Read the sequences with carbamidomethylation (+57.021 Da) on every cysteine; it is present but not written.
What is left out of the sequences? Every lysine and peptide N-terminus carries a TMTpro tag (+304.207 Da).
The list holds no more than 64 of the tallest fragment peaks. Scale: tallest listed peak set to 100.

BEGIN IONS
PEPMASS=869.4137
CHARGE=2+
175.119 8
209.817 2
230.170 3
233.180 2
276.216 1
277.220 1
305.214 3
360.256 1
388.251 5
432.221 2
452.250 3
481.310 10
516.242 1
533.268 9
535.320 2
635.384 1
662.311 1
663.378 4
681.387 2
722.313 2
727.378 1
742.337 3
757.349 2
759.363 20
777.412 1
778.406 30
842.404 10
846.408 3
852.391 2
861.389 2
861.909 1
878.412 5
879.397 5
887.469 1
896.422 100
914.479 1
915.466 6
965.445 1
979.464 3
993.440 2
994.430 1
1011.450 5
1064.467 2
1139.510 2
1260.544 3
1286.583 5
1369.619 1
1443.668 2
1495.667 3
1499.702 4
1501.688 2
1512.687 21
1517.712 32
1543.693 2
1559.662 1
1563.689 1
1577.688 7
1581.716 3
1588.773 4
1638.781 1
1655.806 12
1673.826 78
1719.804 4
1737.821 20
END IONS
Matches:
#1 M(ox)FQN(deam)HPETQER (prob. 99%)
PTMs: oxidation on M1 and deamidation on N4
Molecular formula: C67[13C]7H113N19[15N]2O25S
Monoisotopic mass: 1736.8113 Da
Matched intensity: 53%
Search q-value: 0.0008
Source protein: Myoglobin (MB, A0A9F2N9H4)
Position in protein: 33-43
Species: Python bivittatus
Peak labels: y7 = 896.422, b4-64 = 778.406, prec = 1737.821, y6 = 759.363, b4 = 842.404, y4 = 533.268, y1 = 175.119, b5-64 = 915.466, y8 = 1011.450, y7-17 = 879.397, y7-18 = 878.412, y10 = 1286.583, b3-64 = 663.378, b10-64 = 1499.702, b5 = 979.464, y6-17 = 742.337, intact tag = 305.214, b1 = 452.250, b2-64 = 535.320, y8-18 = 993.440, y9 = 1139.510, y3 = 432.221, y5 = 662.311, b3 = 727.378, y4-17 = 516.242, y8-17 = 994.430

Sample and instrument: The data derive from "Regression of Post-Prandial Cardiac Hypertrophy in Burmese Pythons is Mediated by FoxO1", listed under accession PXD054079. Taxon: Python bivittatus. Recorded for this sample: material: heart ventricle tissue; mixed: pooled feeding timepoints (TMT multiplex). Proteins were cut into peptides with trypsin. The peptides were measured on Q Exactive HF-X. Fragments with a clear isotope pattern were recalculated as singly charged ions.